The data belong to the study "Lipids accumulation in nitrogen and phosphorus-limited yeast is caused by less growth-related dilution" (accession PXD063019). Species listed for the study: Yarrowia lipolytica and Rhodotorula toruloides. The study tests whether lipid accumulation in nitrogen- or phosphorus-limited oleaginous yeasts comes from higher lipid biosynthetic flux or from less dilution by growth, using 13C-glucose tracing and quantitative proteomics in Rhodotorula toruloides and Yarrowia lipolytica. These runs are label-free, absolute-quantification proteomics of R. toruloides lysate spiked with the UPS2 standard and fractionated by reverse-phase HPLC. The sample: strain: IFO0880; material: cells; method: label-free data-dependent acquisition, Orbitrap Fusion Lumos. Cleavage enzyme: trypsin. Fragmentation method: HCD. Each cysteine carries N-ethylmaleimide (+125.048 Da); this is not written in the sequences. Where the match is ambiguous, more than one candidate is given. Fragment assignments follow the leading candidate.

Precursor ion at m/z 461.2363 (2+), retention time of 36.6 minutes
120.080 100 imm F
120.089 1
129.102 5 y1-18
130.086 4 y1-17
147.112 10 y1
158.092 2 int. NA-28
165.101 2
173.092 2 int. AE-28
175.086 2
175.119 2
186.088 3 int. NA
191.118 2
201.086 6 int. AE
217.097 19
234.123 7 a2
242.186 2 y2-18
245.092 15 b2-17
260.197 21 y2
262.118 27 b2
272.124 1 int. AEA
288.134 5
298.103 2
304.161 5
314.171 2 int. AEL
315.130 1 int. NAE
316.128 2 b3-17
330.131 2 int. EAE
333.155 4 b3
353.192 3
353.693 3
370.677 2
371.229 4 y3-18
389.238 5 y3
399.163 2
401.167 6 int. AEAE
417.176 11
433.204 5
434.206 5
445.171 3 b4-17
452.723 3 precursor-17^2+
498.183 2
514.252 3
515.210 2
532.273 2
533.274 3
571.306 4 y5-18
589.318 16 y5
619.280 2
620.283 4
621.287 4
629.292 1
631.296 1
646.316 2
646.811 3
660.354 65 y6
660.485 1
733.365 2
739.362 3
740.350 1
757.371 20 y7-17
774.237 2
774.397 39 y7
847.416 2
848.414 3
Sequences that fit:
1) FNAEAELK	very strong, 99%
Modifications: none; Mass error: -2.5 ppm; Explained intensity: 77%; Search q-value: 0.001; Observed mass: 920.458 Da; Order not shown by the fragments: E4-A5
Probable co-eluting peptide: AFREDLNVEER (3+), giving y1 175.119, y2 304.161, y3 433.204, y4 532.273, b5 619.280, y5 646.316